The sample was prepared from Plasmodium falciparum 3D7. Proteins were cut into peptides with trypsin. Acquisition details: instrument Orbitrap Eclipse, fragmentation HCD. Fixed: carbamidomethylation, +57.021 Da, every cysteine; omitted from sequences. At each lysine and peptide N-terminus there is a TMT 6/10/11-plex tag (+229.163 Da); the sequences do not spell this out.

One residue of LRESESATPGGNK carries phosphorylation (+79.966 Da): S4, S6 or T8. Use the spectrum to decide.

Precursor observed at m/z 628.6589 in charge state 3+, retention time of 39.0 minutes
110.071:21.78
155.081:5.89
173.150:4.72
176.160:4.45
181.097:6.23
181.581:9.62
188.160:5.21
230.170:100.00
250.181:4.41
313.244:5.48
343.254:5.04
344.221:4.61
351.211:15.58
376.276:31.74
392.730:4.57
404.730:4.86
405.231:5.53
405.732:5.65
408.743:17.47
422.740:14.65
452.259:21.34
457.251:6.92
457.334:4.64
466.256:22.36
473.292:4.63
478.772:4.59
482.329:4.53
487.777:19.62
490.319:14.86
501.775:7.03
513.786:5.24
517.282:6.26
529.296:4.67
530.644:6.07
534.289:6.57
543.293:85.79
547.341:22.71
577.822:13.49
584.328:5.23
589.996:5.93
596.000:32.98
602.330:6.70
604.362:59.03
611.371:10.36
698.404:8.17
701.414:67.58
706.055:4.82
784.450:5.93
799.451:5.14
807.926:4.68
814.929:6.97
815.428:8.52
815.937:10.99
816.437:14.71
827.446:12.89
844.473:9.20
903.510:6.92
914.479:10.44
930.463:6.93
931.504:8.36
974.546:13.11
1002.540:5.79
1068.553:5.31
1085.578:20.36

Position of the modification: T8. Written out: LRESESAT(+79.97)PGGNK. What is seen for b6(2+) at 466.256, b7(2+) at 501.775 and b6 at 931.504 fits T8 and does not fit S6. There is a fit between b5(2+) at 422.740, b6(2+) at 466.256 and b5 at 844.473 and T8, and none between b5(2+) at 422.740, b6(2+) at 466.256 and b5 at 844.473 and S4.

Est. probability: 99%
Annotated peaks: 155.081 int. PG, 230.170 tag ion, 250.181 b2(2+), 343.254 b1, 351.211 y5(2+), 376.276 y1, 392.730 y6-H3PO4(2+), 422.740 b5(2+), 457.251 b6-H2O(2+), 466.256 b6(2+), 473.292 y2-NH3, 482.329 b2-NH3, 490.319 y2, 501.775 b7(2+), 543.293 b8-H3PO4(2+), 547.341 y3, 596.000 prec-H3PO4(3+), 604.362 y4, 611.371 b3-NH3, 698.404 b4-NH3, 701.414 y5, 784.450 y6-H3PO4, 827.446 b5-NH3, 844.473 b5, 903.510 a6, 914.479 b6-NH3, 931.504 b6, 974.546 a7, 1002.540 b7, 1085.578 b8-H3PO4